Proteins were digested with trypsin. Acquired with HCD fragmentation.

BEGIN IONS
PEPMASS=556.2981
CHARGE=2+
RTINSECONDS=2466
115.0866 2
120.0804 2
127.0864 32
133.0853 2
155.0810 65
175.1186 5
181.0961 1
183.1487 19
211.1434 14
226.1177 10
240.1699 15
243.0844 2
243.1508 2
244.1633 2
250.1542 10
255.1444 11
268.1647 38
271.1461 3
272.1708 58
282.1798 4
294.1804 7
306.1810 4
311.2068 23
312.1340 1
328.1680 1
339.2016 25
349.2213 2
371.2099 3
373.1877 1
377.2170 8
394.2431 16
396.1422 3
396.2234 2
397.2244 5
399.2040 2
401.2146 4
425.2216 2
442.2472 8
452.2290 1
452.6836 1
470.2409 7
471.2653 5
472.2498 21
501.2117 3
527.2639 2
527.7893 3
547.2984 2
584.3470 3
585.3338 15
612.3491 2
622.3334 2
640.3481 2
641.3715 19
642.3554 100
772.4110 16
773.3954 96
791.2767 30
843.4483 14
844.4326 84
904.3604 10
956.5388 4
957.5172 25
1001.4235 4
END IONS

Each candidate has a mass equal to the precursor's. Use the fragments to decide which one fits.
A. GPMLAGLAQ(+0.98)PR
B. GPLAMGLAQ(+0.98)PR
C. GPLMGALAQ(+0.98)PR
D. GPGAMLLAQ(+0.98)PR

B. Tally of matched b and y ions: 13 for A, 16 for B, 13 for C and 10 for D.

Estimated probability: 0.99
What each peak is: 175.1186: y1; 272.1708: y2; 401.2146: y3; 472.2498: y4; 585.3338: y5; 642.3554: y6; 773.3954: y7; 844.4326: y8; 957.5172: y9; 527.7893: y10^2; 155.0810: b2; 268.1647: b3; 339.2016: b4; 470.2409: b5; 527.2639: b6; 640.3481: b7; 255.1444: y2-NH3; 250.1542: b3-H2O; 452.2290: b5-H2O; 622.3334: b7-H2O; 127.0864: a2; 240.1699: a3; 311.2068: a4; 442.2472: a5; 612.3491: a7; 547.2984: prec-H2O^2; 183.1487: internal-PL-CO; 211.1434: internal-PL; 282.1798: internal-PLA; 373.1877: internal-LAMG